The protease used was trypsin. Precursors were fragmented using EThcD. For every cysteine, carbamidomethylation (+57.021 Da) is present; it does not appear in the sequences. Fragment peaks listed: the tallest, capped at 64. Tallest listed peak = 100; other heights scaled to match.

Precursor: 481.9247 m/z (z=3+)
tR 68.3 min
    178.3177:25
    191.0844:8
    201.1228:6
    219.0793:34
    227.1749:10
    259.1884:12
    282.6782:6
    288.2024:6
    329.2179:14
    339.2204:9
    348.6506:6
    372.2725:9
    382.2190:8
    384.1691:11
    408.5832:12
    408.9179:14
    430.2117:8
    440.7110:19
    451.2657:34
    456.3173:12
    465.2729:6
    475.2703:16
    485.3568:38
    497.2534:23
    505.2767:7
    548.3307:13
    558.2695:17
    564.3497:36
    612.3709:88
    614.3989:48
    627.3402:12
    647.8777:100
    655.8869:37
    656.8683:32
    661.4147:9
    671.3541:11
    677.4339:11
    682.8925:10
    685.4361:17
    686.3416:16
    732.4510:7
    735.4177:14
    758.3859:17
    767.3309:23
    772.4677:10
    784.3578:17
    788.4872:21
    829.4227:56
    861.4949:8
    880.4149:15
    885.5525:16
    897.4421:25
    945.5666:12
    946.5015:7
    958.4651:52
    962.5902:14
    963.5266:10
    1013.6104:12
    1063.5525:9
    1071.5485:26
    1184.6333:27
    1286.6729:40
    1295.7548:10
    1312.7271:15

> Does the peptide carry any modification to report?
No modifications to list.

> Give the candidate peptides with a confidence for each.
HLNSDEALLYIR
Assignment confidence: 0.90
Could also be: HLNSDEALLYLR, probability 0.10

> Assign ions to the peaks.
y2 +IR = 288.2024, y3 +Y = 451.2657, y4 +L = 564.3497, y4^2 = 282.6782, y5 +L = 677.4339, y5^2 = 339.2204, z4 = 548.3307, z5 +L = 661.4147, z6 +A = 732.4510, z7 +E = 861.4949, z9 +SD = 1063.5525, b6^2 = 348.6506, b7 +A = 767.3309, b7^2 = 384.1691, b8 +L = 880.4149, b8^2 = 440.7110, b9^2 +L = 497.2534, c3 +HLN = 382.2190, c7 = 784.3578, c8 +L = 897.4421, c11 +LYI = 1286.6729

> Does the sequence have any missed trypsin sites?
Zero missed sites.